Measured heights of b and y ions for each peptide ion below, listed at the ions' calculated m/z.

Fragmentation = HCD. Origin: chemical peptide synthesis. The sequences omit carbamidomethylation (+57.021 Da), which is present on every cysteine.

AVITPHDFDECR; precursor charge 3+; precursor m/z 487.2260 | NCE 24
#1 171.113(0.25) <b2>
#2 175.119(0.04) <y1>
#3 335.150(0.04) <y2>
#4 464.192(0.02) <y3>
#5 489.690(0.28) <y7^2+>
#6 538.217(1.00) <y8^2+>
#7 588.741(0.25) <y9^2+>
#8 645.283(0.73) <y10^2+>
#9 694.817(0.05) <y11^2+>
#10 726.288(0.02) <y5>
#11 841.315(0.08) <y6>
#12 978.373(0.04) <y7>
#13 1075.426(0.08) <y8>

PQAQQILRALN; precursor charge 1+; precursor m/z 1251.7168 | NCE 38
#1 226.119(0.98) <b2>
#2 297.156(0.97) <b3>
#3 425.214(0.88) <b4>
#4 553.273(1.00) <b5>
#5 666.357(0.65) <b6>
#6 779.441(0.15) <b7>
#7 935.542(0.52) <b8>
#8 1006.579(0.16) <b9>
#9 1119.663(0.19) <b10>

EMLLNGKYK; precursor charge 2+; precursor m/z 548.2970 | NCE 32
#1 147.113(0.47) <y1>
#2 261.090(0.63) <b2>
#3 310.176(0.26) <y2>
#4 361.713(0.07) <y6^2+>
#5 374.174(0.16) <b3>
#6 418.255(0.15) <y7^2+>
#7 438.271(0.07) <y3>
#8 483.776(0.11) <y8^2+>
#9 487.258(0.02) <b4>
#10 495.293(0.39) <y4>
#11 609.336(1.00) <y5>
#12 658.323(0.02) <b6>
#13 722.420(0.94) <y6>
#14 835.504(0.74) <y7>
#15 949.481(0.08) <b8>
#16 966.544(0.05) <y8>

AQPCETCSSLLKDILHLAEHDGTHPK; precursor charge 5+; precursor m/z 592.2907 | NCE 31
#1 147.113(0.23) <y1>
#2 200.103(1.00) <b2>
#3 244.166(0.83) <y2>
#4 396.193(0.16) <y7^2+>
#5 414.539(0.10) <y11^3+>
#6 496.233(0.15) <y9^2+>
#7 539.294(0.25) <y5>
#8 552.775(0.30) <y10^2+>
#9 570.969(0.12) <y15^3+>
#10 608.664(0.17) <y16^3+>
#11 621.305(0.24) <y11^2+>
#12 654.321(0.29) <y6>
#13 677.847(0.10) <y12^2+>
#14 704.380(0.11) <y19^3+>
#15 734.389(0.10) <y13^2+>
#16 757.723(0.11) <y20^3+>
#17 791.379(0.23) <y7>
#18 791.406(0.23) <y21^3+>
#19 791.902(0.32) <y14^2+>
#20 834.420(0.30) <y22^3+>
#21 855.950(0.29) <y15^2+>
#22 887.763(0.33) <y23^3+>
#23 912.492(0.17) <y16^2+>
#24 991.459(0.22) <y9>

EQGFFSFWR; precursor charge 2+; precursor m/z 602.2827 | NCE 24
#1 175.119(0.13) <y1>
#2 258.108(0.22) <b2>
#3 315.130(0.04) <b3>
#4 361.198(0.45) <y2>
#5 371.687(0.05) <y5^2+>
#6 445.221(0.03) <y6^2+>
#7 462.198(0.03) <b4>
#8 473.732(0.04) <y7^2+>
#9 508.267(0.25) <y3>
#10 595.299(0.89) <y4>
#11 742.367(1.00) <y5>
#12 889.436(0.18) <y6>
#13 946.457(0.92) <y7>

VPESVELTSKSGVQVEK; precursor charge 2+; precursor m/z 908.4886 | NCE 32
#1 147.113(0.20) <y1>
#2 197.128(0.16) <b2>
#3 276.155(0.17) <y2>
#4 326.171(0.17) <b3>
#5 375.224(0.16) <y3>
#6 413.203(0.36) <b4>
#7 503.282(0.18) <y4>
#8 512.271(0.18) <b5>
#9 602.351(0.05) <y5>
#10 641.314(0.26) <b6>
#11 652.856(0.08) <y12^2+>
#12 659.372(0.13) <y6>
#13 702.391(0.09) <y13^2+>
#14 721.380(0.09) <b14^2+>
#15 745.907(0.22) <y14^2+>
#16 746.404(0.45) <y7>
#17 754.398(0.15) <b7>
#18 810.428(0.10) <y15^2+>
#19 835.436(0.09) <b16^2+>
#20 855.446(0.08) <b8>
#21 858.954(1.00) <y16^2+>
#22 874.499(0.16) <y8>
#23 961.531(0.36) <y9>
#24 1062.579(0.54) <y10>
#25 1157.605(0.06) <b11>
#26 1175.663(0.35) <y11>
#27 1214.626(0.07) <b12>
#28 1304.706(0.58) <y12>
#29 1403.774(0.15) <y13>
#30 1441.753(0.05) <b14>
#31 1490.806(0.17) <y14>
#32 1619.849(0.12) <y15>

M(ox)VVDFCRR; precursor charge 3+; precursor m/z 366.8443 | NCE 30
#1 175.119(0.33) <y1>
#2 246.129(0.05) <y3^2+>
#3 247.111(0.03) <b2>
#4 319.663(1.00) <y4^2+>
#5 346.180(0.05) <b3>
#6 377.177(0.35) <y5^2+>
#7 426.711(0.48) <y6^2+>
#8 476.245(0.17) <y7^2+>

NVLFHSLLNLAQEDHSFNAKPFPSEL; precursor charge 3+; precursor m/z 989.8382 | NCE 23
#1 214.119(0.40) <b2>
#2 327.203(0.85) <b3>
#3 445.229(0.93) <y4>
#4 611.330(0.35) <b5>
#5 689.350(0.63) <y6>
#6 744.859(0.23) <y13^2+>
#7 817.445(0.25) <y7>
#8 909.960(0.32) <b16^2+>
#9 1022.492(0.34) <y18^2+>
#10 1076.035(0.42) <b19^2+>
#11 1079.034(0.29) <y19^2+>
#12 1140.082(0.81) <b20^2+>
#13 1179.092(1.00) <y21^2+>
#14 1236.626(0.31) <y11>
#15 1247.622(0.95) <y22^2+>
#16 1262.143(0.80) <b22^2+>
#17 1321.156(0.81) <y23^2+>
#18 1377.698(0.38) <y24^2+>

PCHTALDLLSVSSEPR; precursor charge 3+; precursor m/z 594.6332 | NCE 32
#1 175.119(0.28) <y1>
#2 258.091(0.05) <b2>
#3 272.172(0.55) <y2>
#4 284.121(0.07) <b5^2+>
#5 340.663(0.05) <b6^2+>
#6 395.150(0.05) <b3>
#7 398.176(1.00) <b7^2+>
#8 401.214(0.08) <y3>
#9 454.718(0.34) <b8^2+>
#10 488.246(0.36) <y4>
#11 496.197(0.04) <b4>
#12 511.260(0.09) <b9^2+>
#13 554.776(0.07) <b10^2+>
#14 567.234(0.10) <b5>
#15 575.278(1.00) <y5>
#16 674.347(0.39) <y6>
#17 761.379(0.96) <y7>
#18 795.345(0.42) <b7>
#19 874.463(0.17) <y8>
#20 908.429(0.33) <b8>
#21 1021.514(0.06) <b9>

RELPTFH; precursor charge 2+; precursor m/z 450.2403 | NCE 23
#1 156.077(1.00) <y1>
#2 248.648(0.01) <b4^2+>
#3 286.151(0.02) <b2>
#4 299.171(0.01) <b5^2+>
#5 303.145(0.13) <y2>
#6 399.235(0.08) <b3>
#7 404.193(0.02) <y3>
#8 496.288(0.01) <b4>
#9 501.246(0.06) <y4>
#10 597.336(0.22) <b5>
#11 614.330(0.01) <y5>
#12 743.372(0.01) <y6>
#13 744.404(0.69) <b6>